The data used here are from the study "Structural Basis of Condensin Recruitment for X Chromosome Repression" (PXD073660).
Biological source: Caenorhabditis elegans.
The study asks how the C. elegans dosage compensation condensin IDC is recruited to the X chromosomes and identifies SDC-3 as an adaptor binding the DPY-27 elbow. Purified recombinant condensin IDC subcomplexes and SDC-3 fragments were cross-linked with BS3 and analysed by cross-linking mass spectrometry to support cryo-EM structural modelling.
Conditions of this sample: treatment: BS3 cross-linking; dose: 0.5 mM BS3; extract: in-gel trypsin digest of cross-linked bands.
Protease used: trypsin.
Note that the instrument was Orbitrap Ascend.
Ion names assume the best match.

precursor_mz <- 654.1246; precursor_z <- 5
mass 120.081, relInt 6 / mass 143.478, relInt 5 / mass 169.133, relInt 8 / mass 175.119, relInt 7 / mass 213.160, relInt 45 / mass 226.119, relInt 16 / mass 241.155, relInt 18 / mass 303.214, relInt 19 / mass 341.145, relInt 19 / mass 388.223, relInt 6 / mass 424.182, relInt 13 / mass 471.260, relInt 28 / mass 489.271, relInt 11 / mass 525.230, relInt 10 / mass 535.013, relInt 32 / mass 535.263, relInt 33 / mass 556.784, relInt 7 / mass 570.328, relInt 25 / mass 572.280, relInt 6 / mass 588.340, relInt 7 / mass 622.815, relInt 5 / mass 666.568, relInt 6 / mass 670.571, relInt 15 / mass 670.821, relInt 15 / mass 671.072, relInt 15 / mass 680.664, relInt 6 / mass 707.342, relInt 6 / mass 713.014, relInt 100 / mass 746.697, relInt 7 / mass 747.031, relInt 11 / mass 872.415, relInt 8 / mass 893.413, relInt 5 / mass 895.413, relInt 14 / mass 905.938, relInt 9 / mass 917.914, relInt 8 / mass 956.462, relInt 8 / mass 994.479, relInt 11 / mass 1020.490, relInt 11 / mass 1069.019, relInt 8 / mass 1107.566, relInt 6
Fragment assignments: 120.081 (Imm-F) | 175.119 (y1) | 213.160 (a2) | 226.119 (internal PQ) | 241.155 (b2) | 303.214 (y2) | 341.145 (internal PQD) | 388.223 (b3) | 471.260 (b4-H2O) | 489.271 (b4) | 570.328 (b5-H2O) | 588.340 (b5) | 622.815 (y10 2+) | 680.664 (y18 3+) | 713.014 (y19 3+) | 746.697 (y20 3+) | 747.031 (y20 3+ M+1) | 895.413 (y7) | 905.938 (y15 2+) | 956.462 (y16 2+) | 994.479 (y8) | 1020.490 (y18 2+) | 1069.019 (y19 2+) | 1107.566 (y9)
Best match: (+26)-TIFTVPQDTTPGATSNDLHHLVSVMC(cam)DKR
Match confidence: moderate
Neutral mass: 3265.587 Da